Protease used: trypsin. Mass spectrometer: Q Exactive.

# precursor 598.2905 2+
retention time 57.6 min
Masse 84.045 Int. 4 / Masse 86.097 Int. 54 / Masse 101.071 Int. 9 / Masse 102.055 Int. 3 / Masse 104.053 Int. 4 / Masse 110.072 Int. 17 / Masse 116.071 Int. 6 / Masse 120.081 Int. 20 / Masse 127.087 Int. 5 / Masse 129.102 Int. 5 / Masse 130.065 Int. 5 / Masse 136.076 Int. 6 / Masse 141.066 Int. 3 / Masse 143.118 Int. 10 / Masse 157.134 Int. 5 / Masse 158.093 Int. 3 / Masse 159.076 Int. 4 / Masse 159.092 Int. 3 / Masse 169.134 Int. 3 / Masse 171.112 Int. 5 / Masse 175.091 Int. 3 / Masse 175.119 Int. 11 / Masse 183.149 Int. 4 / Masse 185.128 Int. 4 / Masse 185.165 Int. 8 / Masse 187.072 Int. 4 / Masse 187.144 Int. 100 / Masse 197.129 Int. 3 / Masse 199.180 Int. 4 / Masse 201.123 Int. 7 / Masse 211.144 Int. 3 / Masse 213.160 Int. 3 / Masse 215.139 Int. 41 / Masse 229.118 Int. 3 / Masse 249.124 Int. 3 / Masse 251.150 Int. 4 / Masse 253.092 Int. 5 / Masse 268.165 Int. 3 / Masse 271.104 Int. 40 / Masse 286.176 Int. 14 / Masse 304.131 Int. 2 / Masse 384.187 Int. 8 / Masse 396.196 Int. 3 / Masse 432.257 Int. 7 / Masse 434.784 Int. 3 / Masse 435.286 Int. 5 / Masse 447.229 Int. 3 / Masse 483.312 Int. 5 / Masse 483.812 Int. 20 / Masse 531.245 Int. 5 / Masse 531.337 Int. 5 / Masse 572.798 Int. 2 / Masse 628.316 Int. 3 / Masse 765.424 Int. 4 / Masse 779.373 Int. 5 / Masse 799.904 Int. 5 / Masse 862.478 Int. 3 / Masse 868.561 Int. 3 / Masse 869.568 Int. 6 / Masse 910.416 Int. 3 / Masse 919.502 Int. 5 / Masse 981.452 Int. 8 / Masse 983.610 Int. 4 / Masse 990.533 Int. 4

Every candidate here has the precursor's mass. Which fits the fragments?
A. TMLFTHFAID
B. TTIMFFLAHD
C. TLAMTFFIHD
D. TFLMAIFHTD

Result: C, TLAMTFFIHD.

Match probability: 90%
Ions assigned:
mz,ion
271.104,y2
384.187,y3
779.373,y6
910.416,y7
981.452,y8
215.139,b2
286.176,b3
253.092,y2-H2O
197.129,b2-H2O
268.165,b3-H2O
187.144,a2
157.134,LA-CO internal
185.128,LA internal
249.124,TF internal
251.150,IH internal
304.131,AMT internal
86.097,imm L/I
104.053,imm M
110.072,imm H
120.081,imm F